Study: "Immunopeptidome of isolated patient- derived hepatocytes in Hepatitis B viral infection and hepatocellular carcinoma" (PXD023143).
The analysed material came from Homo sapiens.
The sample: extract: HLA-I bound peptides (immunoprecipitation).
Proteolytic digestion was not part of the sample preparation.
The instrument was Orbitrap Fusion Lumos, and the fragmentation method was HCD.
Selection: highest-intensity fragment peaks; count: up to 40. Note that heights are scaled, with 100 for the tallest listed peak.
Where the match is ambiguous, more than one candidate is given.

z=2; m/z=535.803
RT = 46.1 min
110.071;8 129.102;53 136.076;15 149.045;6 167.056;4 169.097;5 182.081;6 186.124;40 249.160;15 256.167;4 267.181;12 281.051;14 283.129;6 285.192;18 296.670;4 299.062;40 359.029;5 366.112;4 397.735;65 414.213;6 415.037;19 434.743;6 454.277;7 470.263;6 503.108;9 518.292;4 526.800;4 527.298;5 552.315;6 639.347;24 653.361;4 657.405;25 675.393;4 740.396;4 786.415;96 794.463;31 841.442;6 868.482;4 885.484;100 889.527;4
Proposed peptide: GKVFSRITY (high)
Modified residues: none
Share of listed intensity explained: 49%
Protein match: Zinc finger protein 766 (ZNF766, Q5HY98)
Labelled peaks:
110.071;8[unknown] 129.102;53[unknown] 136.076;15[immonium Y] 149.045;6[unknown] 167.056;4[unknown] 169.097;5[b2-17] 182.081;6[y1] 186.124;40[b2] 249.160;15[unknown] 256.167;4[unknown] 267.181;12[b3-18] 281.051;14[unknown] 283.129;6[y2] 285.192;18[b3] 296.670;4[unknown] 299.062;40[unknown] 359.029;5[unknown] 366.112;4[unknown] 397.735;65[unknown] 414.213;6[unknown] 415.037;19[unknown] 434.743;6[unknown] 454.277;7[unknown] 470.263;6[unknown] 503.108;9[unknown] 518.292;4[unknown] 526.800;4[prec-18(2+)] 527.298;5[prec-18(2+) 13C] 552.315;6[y4] 639.347;24[y5] 653.361;4[unknown] 657.405;25[unknown] 675.393;4[b6] 740.396;4[unknown] 786.415;96[y6] 794.463;31[unknown] 841.442;6[unknown] 868.482;4[unknown] 885.484;100[y7] 889.527;4[b8]